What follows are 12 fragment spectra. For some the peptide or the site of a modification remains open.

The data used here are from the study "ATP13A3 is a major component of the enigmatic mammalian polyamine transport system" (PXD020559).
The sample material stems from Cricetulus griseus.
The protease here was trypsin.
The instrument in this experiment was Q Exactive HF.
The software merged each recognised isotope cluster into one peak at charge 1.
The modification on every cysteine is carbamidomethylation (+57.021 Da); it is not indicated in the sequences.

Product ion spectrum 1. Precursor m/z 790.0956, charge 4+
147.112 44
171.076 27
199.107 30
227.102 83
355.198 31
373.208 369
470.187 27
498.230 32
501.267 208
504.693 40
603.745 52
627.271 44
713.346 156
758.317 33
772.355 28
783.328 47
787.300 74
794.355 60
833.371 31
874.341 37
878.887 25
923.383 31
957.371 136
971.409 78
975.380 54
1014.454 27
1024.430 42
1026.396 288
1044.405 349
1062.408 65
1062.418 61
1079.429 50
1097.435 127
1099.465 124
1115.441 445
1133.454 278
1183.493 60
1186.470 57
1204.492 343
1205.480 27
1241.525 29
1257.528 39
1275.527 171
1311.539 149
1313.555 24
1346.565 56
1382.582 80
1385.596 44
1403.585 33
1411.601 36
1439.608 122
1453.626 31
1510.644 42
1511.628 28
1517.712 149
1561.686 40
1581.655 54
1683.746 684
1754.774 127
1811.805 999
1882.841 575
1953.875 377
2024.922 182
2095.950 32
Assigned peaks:
mz,ion
147.112,y1
199.107,internal-PE-CO
227.102,internal-PE
355.198,y3-H2O
373.208,y3
498.230,b4
501.267,y5
627.271,b5
713.346,y7
787.300,b6
833.371,y16-H2O++
874.341,b7
957.371,b8-H2O
975.380,b8
1044.405,b9-H2O
1062.418,b9
1115.441,b10-H2O
1133.454,b10
1186.470,b11-H2O
1204.492,b11
1257.528,b12-H2O
1275.527,b12
1346.565,b13
1403.585,b14
1411.601,y13-NH3
1683.746,y16
1754.774,y17
1811.805,y18
1882.841,y19
1953.875,y20
2024.922,y21
2095.950,y22
Sequence: RPEDECSTSAAAAGAPASRGDEEEPDGAPEK (secure)
Modified residues: only the fixed ones
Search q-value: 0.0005
Observed mass: 3156.353 Da
Order taken from the database: R1-D4, P16-E24, P25-D26, G27-A28, P29-E30

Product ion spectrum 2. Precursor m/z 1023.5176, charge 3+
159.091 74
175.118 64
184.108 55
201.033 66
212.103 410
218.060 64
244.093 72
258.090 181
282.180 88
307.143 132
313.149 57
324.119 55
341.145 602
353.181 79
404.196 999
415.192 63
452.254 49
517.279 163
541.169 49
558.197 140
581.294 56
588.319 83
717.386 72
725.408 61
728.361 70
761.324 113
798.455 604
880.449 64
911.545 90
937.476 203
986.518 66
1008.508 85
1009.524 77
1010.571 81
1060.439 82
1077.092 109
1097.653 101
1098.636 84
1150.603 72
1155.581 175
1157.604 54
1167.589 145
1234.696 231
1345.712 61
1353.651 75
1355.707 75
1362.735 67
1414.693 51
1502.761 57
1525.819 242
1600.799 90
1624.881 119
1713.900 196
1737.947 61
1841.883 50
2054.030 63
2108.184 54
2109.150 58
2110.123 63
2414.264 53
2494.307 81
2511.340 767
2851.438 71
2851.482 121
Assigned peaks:
mz,ion
184.108,internal-PN-CO
212.103,internal-PN
218.060,b2
244.093,internal-NE
258.090,internal-CP
282.180,internal-PLA
307.143,y2
341.145,internal-PNE
404.196,y3
517.279,y4
541.169,b5-NH3
558.197,b5
588.319,y5
798.455,y7
911.545,y8
1077.092,y20++
1234.696,y11
1525.819,y13
1624.881,y14
2494.307,y23-NH3
2511.340,y23
2851.482,y26
Sequence: GCPNEPNFGSLSALVYQHSVIPLALPCK (secure)
Modified residues: only the fixed ones
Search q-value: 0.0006
Observed mass: 3067.531 Da
Order taken from the database: G1-C2, P3-E5, P6-F8, G9-L14, Y16-Q17, H18-V20, P22-L23, C27-K28

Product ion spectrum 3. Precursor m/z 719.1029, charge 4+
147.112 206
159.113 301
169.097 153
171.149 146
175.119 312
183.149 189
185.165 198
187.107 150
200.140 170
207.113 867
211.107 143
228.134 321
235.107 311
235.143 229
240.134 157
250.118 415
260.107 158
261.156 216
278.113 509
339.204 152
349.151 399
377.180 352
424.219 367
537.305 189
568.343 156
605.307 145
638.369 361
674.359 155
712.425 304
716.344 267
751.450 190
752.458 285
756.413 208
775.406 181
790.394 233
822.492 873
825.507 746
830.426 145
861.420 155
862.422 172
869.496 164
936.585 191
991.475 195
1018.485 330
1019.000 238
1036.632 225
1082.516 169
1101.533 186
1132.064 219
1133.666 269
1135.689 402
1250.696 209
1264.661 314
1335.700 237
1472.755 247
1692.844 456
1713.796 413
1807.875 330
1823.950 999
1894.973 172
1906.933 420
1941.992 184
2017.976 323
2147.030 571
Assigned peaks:
mz,ion
147.112,y1
207.113,a2
235.107,b2
261.156,y2
349.151,b3
377.180,internal-NYV
424.219,y3
537.305,y4
674.359,y5
775.406,y6
1018.485,y17++
1082.516,y18++
1132.064,y19++
1264.661,y10
1335.700,y11
1472.755,y12
1692.844,y14
1807.875,y15
1906.933,y16
2017.976,y17-H2O
2147.030,y18-NH3
Sequence: AYNYVVQEVDGYHAFQTLTHIYNK (secure)
Modified residues: none
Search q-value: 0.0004
Observed mass: 2872.382 Da
Order taken from the database: A1-Y2, Y4-V5, G11-Y12, F15-L18

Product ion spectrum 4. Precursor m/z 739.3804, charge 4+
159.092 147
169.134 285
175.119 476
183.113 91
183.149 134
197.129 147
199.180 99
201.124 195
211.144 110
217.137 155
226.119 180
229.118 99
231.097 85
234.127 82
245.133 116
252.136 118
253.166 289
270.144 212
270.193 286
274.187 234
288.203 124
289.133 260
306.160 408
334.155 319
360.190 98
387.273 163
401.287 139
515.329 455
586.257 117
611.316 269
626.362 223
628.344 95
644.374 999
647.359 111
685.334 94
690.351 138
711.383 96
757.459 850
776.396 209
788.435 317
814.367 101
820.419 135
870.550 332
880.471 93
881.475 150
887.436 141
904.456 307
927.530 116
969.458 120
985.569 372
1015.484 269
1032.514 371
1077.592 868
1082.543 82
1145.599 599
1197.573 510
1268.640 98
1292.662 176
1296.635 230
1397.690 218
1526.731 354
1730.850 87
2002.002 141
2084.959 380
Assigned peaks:
mz,ion
175.119,y1
183.113,internal-VT-H2O
201.124,internal-VT
229.118,internal-DL
231.097,internal-TE
253.166,b2-NH3
270.193,b2
274.187,y2
306.160,b5++
387.273,y3
515.329,y4
611.316,b5
626.362,y5-H2O
644.374,y5
690.351,b12-H2O++
757.459,y6
820.419,b14++
870.550,y7
969.458,b8
985.569,y8
1082.543,b9
1197.573,b10
1296.635,b11
1397.690,b12
1526.731,b13
2084.959,b18
Sequence: LRPEDKDDLDVTELSNEDLLEQLVR (secure)
Modified residues: none
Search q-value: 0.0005
Observed mass: 2953.492 Da
Order taken from the database: L1-R2, P3-D5, K6-D8, S15-E17

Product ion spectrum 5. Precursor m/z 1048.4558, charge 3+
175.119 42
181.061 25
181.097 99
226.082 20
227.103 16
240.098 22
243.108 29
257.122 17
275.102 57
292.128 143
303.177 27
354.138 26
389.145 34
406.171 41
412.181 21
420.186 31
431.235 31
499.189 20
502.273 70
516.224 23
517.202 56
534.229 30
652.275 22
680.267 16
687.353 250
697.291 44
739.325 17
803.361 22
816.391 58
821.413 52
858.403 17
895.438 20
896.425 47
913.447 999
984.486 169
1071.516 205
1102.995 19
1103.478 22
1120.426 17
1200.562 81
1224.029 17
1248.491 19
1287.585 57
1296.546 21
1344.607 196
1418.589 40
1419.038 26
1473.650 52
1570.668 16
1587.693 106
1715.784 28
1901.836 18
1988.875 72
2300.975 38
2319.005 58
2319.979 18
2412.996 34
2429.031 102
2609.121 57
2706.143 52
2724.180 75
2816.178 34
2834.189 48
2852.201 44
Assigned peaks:
mz,ion
175.119,y1
275.102,b2
680.267,b5-NH3
697.291,b5
1224.029,y20++
2429.031,y20-H2O
2724.180,y22-NH3
2852.201,y23-NH3
Sequence: [Acetyl]-MTQFFFGCTCVITEMFM[Oxidation]LAVM[Oxidation]AYDR (outside chance) or [Acetyl]-MTQFFFGCTCVITEM[Oxidation]FM[Oxidation]LAVMAYDR (outside chance) or [Acetyl]-MTQFFFGCTCVITEM[Oxidation]FMLAVM[Oxidation]AYDR (outside chance)
Observed mass: 3142.346 Da

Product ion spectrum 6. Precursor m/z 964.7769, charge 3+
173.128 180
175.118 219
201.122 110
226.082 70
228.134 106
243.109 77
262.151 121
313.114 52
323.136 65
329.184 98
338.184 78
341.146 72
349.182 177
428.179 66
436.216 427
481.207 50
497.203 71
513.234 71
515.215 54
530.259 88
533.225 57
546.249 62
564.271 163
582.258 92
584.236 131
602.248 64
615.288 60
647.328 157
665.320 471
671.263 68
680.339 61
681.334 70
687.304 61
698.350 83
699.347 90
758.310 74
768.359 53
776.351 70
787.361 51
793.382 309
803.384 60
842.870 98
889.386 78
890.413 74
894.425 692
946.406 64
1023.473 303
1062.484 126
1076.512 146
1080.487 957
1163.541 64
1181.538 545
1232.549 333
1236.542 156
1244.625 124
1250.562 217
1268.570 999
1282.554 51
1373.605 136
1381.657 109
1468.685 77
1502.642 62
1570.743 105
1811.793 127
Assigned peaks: none
Sequence: no confident match
Observed mass: 2891.309 Da

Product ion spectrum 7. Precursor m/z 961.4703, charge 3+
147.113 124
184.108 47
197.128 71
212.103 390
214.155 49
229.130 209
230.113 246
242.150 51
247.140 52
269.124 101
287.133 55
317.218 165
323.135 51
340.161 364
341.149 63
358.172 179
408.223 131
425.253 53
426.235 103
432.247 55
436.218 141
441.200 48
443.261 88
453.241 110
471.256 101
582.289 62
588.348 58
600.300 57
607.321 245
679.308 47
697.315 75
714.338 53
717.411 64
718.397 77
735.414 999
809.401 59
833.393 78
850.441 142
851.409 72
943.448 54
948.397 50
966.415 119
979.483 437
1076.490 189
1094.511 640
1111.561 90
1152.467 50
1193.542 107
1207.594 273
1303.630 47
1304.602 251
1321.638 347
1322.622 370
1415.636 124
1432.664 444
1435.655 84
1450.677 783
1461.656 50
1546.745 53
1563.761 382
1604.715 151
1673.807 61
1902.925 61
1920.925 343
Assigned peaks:
mz,ion
147.113,y1
717.411,y7
1322.622,b13
1546.745,b16-NH3
1563.761,b16
Sequence: M[Oxidation]RNSGGKGGNYALALGNAQSSDLSLEAGK (uncertain)
Observed mass: 2881.389 Da

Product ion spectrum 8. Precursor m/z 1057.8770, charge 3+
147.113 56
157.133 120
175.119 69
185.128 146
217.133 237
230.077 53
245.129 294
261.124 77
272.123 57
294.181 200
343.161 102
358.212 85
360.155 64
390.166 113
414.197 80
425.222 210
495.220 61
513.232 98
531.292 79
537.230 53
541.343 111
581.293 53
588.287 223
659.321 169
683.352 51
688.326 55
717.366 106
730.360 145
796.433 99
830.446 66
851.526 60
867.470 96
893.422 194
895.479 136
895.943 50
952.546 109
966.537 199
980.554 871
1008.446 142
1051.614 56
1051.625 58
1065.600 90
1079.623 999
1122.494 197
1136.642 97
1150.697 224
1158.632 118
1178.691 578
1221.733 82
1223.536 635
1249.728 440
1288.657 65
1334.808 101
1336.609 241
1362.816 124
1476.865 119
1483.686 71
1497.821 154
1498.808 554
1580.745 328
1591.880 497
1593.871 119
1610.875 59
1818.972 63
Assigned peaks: none
Sequence: no reliable match
Observed mass: 3170.609 Da

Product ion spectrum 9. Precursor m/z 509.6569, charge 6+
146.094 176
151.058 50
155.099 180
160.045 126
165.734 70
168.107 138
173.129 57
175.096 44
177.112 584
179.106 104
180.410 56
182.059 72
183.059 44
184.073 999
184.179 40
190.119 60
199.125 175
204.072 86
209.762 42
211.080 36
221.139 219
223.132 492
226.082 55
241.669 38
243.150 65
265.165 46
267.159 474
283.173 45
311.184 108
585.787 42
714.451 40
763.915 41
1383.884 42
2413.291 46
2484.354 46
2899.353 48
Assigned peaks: none
Sequence: unknown
Observed mass: 3051.898 Da

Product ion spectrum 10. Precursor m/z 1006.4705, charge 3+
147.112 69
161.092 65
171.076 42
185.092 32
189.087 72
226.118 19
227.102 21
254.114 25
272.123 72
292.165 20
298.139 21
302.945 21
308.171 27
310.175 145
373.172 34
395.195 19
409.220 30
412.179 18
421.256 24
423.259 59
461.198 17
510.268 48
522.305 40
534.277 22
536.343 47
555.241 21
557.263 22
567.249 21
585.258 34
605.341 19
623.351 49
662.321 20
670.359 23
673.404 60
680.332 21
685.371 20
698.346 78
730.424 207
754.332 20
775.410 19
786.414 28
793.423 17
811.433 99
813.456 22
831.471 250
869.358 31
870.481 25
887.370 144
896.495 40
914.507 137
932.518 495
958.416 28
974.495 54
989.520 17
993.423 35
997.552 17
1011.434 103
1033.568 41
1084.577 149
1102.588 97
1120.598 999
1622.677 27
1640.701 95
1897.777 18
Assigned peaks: none
Sequence: no confident match
Observed mass: 3016.390 Da

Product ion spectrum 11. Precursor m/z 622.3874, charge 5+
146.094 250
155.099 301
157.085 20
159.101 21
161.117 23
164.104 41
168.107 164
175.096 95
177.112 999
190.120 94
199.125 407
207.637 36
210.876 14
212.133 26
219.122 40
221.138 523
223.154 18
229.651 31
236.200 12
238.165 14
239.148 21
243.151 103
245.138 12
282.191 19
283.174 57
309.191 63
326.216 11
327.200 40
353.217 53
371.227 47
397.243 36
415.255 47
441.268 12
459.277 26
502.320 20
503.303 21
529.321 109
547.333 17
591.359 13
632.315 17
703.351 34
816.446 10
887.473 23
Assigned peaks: none
Sequence: none found
Observed mass: 3106.901 Da

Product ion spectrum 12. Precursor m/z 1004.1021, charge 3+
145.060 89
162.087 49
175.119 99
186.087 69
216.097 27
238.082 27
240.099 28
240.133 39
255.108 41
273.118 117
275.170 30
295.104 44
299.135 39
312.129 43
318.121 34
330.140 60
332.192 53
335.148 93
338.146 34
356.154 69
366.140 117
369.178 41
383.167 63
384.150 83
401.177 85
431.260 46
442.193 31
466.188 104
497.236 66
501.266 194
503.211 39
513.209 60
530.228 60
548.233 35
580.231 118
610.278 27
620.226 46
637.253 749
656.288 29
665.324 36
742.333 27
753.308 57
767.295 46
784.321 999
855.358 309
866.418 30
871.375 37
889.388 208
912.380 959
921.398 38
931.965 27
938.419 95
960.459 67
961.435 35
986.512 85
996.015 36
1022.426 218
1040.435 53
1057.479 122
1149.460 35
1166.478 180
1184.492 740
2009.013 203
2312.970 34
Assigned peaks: none
Sequence: no confident match
Observed mass: 3009.284 Da